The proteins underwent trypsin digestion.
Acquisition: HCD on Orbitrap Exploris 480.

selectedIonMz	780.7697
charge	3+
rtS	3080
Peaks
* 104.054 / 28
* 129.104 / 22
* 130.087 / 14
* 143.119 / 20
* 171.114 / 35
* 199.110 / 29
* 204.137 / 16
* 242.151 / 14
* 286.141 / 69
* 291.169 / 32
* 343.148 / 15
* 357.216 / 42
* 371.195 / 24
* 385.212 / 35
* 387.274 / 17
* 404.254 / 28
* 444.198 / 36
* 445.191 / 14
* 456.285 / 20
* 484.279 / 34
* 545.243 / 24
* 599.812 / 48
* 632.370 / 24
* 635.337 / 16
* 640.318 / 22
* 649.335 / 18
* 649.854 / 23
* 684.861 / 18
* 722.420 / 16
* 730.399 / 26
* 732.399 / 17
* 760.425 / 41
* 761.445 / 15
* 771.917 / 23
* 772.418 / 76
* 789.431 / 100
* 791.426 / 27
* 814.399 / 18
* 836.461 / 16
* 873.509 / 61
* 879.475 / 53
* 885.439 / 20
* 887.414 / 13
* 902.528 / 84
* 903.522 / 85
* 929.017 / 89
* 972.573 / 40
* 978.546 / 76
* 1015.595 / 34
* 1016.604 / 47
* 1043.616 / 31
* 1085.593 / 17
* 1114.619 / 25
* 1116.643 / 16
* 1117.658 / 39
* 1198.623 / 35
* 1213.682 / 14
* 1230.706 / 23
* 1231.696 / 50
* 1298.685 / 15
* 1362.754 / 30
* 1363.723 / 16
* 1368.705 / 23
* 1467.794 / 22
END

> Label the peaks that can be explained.
y18++ at 929.017 | y19++ at 978.546 | b3 at 286.141 | y8 at 873.509 | y17++ at 879.475 | b12++ at 599.812 | a4 at 357.216 | y7 at 760.425 | y9 at 972.573 | b12 at 1198.623 | b2 at 171.114 | b4 at 385.212 | b5 at 484.279 | y3 at 291.169 | y10 at 1043.616 | y4 at 404.254 | y6 at 632.370 | int. LQE at 371.195 | b14 at 1368.705 | y1-H2O at 129.104 | b15 at 1467.794 | a5 at 456.285 | a2 at 143.119 | b13++ at 649.335 | b14++ at 684.861 | y21++ at 1085.593 | y2 at 204.137 | int. LQ at 242.151 | y1-NH3 at 130.087

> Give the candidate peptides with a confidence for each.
{"LGDVVVSGRDEAVAVLQEVLSGK": "firm, 99%"}

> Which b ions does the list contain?
b2, b3, b4, b5, b12, b13, b14 and b15.

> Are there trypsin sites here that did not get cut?
Cleavage did not occur after R9; the total is 1.

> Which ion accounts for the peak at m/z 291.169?
m/z 291.169 is labelled y3, which refers to the last 3 residues (SGK), charge 1+.

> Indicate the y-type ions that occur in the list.
y2, y3, y4, y6, y7, y8, y9, y10, y17, y18, y19 and y21.